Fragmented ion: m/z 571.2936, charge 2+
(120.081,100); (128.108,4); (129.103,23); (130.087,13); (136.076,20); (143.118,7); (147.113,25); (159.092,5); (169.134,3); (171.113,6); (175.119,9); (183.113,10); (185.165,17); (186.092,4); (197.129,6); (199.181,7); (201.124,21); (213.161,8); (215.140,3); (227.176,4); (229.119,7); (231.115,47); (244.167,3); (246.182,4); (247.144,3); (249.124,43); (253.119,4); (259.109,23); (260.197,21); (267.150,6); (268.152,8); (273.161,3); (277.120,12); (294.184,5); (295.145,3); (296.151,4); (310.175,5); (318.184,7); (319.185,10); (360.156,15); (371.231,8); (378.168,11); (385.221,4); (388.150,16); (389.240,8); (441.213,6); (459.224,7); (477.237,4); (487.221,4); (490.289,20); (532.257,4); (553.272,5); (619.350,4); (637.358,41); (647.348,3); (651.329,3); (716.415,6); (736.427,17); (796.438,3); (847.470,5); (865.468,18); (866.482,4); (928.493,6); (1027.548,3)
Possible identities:
- EFEVFTELK	0.99
Calculated mass: 1140.5703 Da; Mass error: +2.1 ppm; Intensity explained: 62%; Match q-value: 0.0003; From protein: Uricase (692784, Q3HWK9); Neutral mass: 1140.573 Da; Residues the ladder does not order: E1-F2
Assignments: 120.081 immonium F; 249.124 a2; 637.358 y5; 147.113 y1; 259.109 b2-H2O; 129.103 y1-H2O; 260.197 y2; 201.124 int EV-CO; 490.289 y4; 865.468 y7; 736.427 y6; 388.150 b3-H2O; 130.087 y1-NH3; 277.120 b2; 378.168 a3; 319.185 y5++; 371.231 y3-H2O; 389.240 y3; 229.119 int EV; 310.175 y5-H2O++; 619.350 y5-H2O; 477.237 int EVFT; 487.221 b4-H2O; 247.144 int VF

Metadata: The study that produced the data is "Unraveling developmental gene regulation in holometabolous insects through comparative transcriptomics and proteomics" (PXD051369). The sample material stems from Bombyx mori. Cleaved with trypsin. Fragment spectra were generated by HCD and measured on Orbitrap Exploris 480.